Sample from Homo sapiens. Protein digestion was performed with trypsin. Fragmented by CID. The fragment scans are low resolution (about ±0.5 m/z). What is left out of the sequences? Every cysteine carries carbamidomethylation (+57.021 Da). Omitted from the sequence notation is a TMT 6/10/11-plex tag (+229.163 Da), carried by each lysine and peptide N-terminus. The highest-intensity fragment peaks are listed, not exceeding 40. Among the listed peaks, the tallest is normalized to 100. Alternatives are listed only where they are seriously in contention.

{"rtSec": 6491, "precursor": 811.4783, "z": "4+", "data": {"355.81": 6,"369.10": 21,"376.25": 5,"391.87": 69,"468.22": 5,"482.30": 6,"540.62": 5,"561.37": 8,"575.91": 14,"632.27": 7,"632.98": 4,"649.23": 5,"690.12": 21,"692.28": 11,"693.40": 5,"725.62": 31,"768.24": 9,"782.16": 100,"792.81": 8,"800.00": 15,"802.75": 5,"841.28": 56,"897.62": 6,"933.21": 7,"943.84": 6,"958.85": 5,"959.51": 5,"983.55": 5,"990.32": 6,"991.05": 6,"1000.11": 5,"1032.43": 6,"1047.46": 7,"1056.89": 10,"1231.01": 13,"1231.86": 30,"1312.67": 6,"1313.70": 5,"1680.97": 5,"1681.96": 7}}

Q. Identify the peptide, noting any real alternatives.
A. RLPADPSLALDALPPELLVQVLSHVPPR (0.99)

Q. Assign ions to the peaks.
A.
| m/z | ion |
|---|---|
| 369.10 | y3 |
| 468.22 | y4 |
| 692.28 | y6 |
| 1032.43 | y9 |
| 792.81 | y14++ |
| 1680.97 | y15 |
| 841.28 | y15++ |
| 561.37 | y15+++ |
| 897.62 | y16++ |
| 933.21 | y17++ |
| 990.32 | y18++ |
| 1231.01 | y23++ |
| 391.87 | b5++ |
| 575.91 | b9++ |
| 632.27 | b10++ |
| 690.12 | b11++ |
| 725.62 | b12++ |
| 1000.11 | b17++ |
| 1056.89 | b18++ |
| 958.85 | b25+++ |
| 482.30 | b2-NH3 |
| 649.23 | b4-H2O |
| 782.16 | b5 or b13++ |
| 693.40 | y6 isotope |
| 1681.96 | y15 isotope |

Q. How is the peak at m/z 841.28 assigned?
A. m/z 841.28 is due to y15++, that is, the last 15 residues (PPELLVQVLSHVPPR), charge 2+.

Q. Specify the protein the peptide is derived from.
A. F-box only protein 17 (FBXO17, Q96EF6), residues 9 to 36.

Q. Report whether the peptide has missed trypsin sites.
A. Missed cleavages: 1; C-terminal to R1.